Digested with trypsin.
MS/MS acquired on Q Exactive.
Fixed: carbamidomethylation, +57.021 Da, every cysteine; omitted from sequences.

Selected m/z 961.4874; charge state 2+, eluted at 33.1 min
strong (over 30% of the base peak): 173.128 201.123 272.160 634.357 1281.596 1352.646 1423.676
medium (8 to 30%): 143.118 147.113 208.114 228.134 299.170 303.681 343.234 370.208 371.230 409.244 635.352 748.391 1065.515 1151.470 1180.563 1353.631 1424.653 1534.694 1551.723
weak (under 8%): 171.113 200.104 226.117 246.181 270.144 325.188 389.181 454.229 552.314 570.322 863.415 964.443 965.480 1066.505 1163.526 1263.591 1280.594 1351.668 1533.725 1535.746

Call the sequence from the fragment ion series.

In neutral form, the 2+ precursor at m/z 961.4874 has a mass of 1920.960 Da.

Starting from water plus a proton (19.018), the y series reads from the C-terminus:
y1 147.113: +128.095 = K
y2 246.181: +99.068 = V
y3 409.244: +163.063 = Y
y5 634.357: +225.113 = possibly P + Q
y6 748.391: +114.034 = N
y7 863.415: +115.024 = D
y9 1065.515: +202.100 = a gap consistent with T + T
y11 1281.596: +216.081 = possibly D + T, or E + S
y12 1352.646: +71.050 = A
y13 1423.676: +71.030 = A
y14 1551.723: +128.047 = Q
Gap from the last y ion to MH+: 370.24 = a stretch that the mass alone does not identify

b ladder, starting at 1.007 for a proton, read from the N-terminus:
b2 201.123: +200.116 = possibly L/I + S, or T + V
b3 272.160: +71.037 = A
b4 371.230: +99.070 = V
b6 570.322: +199.092 = possibly A + Q

These steps get as far as [gap 200.116]AVQAA[gap 216.081][gap 202.100]DN[gap 225.113]YVK, leaving the gaps open.

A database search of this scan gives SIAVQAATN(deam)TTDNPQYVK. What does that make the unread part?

SI weighs 200.116, for the gap of 200.116.
TN(deam) weighs 216.075, for the gap of 216.081.
TT weighs 202.095, for the gap of 202.100.
PQ weighs 225.111, for the gap of 225.113.
Total: 1920.943 Da calculated, 1920.960 Da from the precursor.

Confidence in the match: 0.95
Peak labels:
| m/z | ion |
|---|---|
| 147.113 | y1 |
| 246.181 | y2 |
| 409.244 | y3 |
| 634.357 | y5 |
| 748.391 | y6 |
| 863.415 | y7 |
| 1065.515 | y9 |
| 1180.563 | y10 |
| 1281.596 | y11 |
| 1352.646 | y12 |
| 1423.676 | y13 |
| 1551.723 | y14 |
| 201.123 | b2 |
| 272.160 | b3 |
| 371.230 | b4 |
| 570.322 | b6 |
| 1163.526 | y10-NH3 |
| 1263.591 | y11-H2O |
| 1533.725 | y14-H2O |
| 1534.694 | y14-NH3 |
| 552.314 | b6-H2O |
| 173.128 | a2 |
| 343.234 | a4 |
| 143.118 | int AV-CO |
| 171.113 | int AV |
| 200.104 | int QA |
| 226.117 | int PQ |
| 228.134 | int VQ |
| 299.170 | int AVQ |
| 370.208 | int AVQA |
| 389.181 | int PQY |